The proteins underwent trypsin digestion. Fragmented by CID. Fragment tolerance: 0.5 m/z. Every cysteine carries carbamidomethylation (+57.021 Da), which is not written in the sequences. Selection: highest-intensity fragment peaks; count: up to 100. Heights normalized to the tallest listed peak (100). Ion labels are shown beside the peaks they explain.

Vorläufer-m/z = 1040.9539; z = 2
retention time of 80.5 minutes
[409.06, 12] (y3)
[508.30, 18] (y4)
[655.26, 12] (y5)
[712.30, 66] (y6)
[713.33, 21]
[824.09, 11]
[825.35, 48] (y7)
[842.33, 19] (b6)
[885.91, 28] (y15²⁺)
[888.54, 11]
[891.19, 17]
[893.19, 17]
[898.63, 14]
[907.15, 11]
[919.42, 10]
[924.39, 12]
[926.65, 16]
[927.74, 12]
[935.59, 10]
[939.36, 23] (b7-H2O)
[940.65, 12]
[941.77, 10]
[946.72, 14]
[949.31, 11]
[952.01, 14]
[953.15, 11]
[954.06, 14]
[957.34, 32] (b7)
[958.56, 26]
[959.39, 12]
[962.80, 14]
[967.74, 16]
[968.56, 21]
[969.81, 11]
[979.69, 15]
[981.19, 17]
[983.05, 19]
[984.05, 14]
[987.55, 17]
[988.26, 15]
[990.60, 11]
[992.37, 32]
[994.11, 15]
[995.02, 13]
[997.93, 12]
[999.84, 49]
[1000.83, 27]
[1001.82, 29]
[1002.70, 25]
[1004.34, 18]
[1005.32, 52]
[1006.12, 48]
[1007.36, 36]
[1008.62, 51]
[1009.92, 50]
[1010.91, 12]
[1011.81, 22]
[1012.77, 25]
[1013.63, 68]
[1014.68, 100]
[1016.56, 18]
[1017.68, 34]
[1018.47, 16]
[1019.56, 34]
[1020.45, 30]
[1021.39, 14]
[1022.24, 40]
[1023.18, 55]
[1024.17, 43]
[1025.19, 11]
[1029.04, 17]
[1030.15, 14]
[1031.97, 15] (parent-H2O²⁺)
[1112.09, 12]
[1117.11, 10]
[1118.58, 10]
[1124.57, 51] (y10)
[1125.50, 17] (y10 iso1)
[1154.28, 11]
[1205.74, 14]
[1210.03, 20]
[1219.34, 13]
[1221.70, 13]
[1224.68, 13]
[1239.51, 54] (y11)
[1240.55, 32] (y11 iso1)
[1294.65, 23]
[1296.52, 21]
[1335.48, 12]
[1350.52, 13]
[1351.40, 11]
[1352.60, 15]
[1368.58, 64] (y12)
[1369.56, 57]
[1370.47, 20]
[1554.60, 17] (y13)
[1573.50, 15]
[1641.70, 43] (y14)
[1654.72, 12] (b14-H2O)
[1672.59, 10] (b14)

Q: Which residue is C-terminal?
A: Lysine (K).

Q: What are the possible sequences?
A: FYESWEDSPDIGFVMMK (very high)

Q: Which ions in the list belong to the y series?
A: y3, y4, y5, y6, y7, y10, y11, y12, y13, y14 and y15.